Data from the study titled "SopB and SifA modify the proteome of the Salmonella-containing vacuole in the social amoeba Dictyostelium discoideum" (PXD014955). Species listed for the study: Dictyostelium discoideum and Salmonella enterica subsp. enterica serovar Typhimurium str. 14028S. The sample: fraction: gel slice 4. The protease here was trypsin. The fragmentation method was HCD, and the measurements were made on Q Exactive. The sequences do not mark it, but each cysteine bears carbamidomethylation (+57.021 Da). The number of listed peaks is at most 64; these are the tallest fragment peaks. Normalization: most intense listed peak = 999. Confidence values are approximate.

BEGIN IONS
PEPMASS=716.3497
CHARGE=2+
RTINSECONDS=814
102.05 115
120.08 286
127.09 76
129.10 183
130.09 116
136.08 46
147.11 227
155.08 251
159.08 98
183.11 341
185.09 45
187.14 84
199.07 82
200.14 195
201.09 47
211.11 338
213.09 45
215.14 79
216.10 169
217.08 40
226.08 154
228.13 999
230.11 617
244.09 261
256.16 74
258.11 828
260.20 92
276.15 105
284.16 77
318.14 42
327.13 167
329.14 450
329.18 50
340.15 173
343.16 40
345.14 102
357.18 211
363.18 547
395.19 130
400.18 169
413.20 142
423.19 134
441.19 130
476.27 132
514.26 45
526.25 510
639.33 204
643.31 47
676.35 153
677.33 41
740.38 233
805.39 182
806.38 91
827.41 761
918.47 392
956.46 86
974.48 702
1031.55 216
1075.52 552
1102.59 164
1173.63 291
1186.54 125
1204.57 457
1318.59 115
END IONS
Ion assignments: y1 +K 147.11, y2 +E 276.15, y3 +S 363.18, y4 +Y 526.25, y5 +L 639.33, y6 +T 740.38, y7 +S 827.41, y8 +F 974.48, y9 +T 1075.52, y10 +E 1204.57, b2 +LN 228.13, b3 +E 357.18, y1-H2O 129.10, y1-NH3 130.09, y8-H2O 956.46, b2-NH3 211.11, b3-NH3 340.15, b4-NH3 441.19, a2 200.14, a3 329.18, TL-CO internal 187.14, SE-H2O internal 199.07, TL internal 215.14, NE-CO internal 216.10, SE internal 217.08, NE-H2O internal 226.08, NE internal 244.09, NET-H2O internal 327.13, NET internal 345.14, immonium E 102.05, immonium F 120.08, immonium Y 136.08
Potential peptides:
* LNETFSTLYSEK	90%
Chemical formula: C64H98N14O23 | Mass error: -5.6 ppm | Backbone bonds with an ion: 10 of 11 | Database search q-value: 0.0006 | Precursor neutral mass: 1430.685 Da | Stretches of unproven order: L1-N2